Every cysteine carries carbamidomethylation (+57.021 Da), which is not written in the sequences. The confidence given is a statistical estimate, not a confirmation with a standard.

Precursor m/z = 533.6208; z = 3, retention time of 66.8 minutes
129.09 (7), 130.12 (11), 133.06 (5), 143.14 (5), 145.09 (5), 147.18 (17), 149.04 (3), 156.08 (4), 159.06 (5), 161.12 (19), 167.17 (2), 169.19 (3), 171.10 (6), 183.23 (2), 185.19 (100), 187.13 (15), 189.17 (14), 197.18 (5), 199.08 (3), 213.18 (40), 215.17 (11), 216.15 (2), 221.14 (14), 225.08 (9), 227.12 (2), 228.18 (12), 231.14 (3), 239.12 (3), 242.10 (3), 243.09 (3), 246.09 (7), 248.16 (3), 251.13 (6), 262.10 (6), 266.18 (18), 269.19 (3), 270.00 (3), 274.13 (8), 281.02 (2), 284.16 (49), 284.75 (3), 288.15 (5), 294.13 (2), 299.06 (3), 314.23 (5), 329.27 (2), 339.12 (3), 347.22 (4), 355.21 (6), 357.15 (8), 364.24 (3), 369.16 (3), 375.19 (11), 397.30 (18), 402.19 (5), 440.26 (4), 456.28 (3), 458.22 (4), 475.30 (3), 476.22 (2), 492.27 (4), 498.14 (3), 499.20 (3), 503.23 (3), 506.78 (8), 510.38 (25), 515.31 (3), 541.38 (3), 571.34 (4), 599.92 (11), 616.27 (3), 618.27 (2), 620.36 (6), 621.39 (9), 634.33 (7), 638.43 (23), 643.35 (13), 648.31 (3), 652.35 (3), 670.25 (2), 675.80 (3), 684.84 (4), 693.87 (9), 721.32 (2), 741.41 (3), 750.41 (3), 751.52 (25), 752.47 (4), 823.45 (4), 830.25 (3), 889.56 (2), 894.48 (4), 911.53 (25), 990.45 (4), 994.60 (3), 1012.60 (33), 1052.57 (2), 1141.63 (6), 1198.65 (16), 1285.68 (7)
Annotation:
129.09: y1-H2O
130.12: y1-NH3
147.18: y1
185.19: a2
213.18: b2
266.18: y2-H2O
284.16: y2
314.23: b3
397.30: y3
440.26: b5-H2O
456.28: y7^2
458.22: b5
506.78: y8^2
510.38: y4
571.34: y9^2
599.92: y10^2
621.39: y5-NH3
638.43: y5
643.35: y11^2
693.87: y12^2
750.41: y13^2
751.52: y6
752.47: y6 isotope
911.53: y7
1012.60: y8
1141.63: y9
1198.65: y10
1285.68: y11
Call: VLTSGETCLQLIHK (confident)
Error: -5.8 ppm | Intensity explained: 59% | Backbone bonds with an ion: 13 of 13 | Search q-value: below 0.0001 | Protein: DUF6815 domain-containing protein (AB1Y20_023403, A0AB34JDR4) | Protein positions: 756-769 | Protein's organism: Prymnesium parvum | Precursor neutral mass: 1597.841 Da

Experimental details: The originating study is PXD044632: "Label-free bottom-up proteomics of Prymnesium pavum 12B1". Organism of origin: Prymnesium parvum. Experimental condition: strain: 12B1; material: lyophilized cell pellet; extract: tryptic peptides (urea/SDS lysate). The proteins underwent trypsin digestion. MS/MS on Orbitrap Fusion, fragmentation by HCD. The fragment scans are low resolution (about ±0.5 m/z).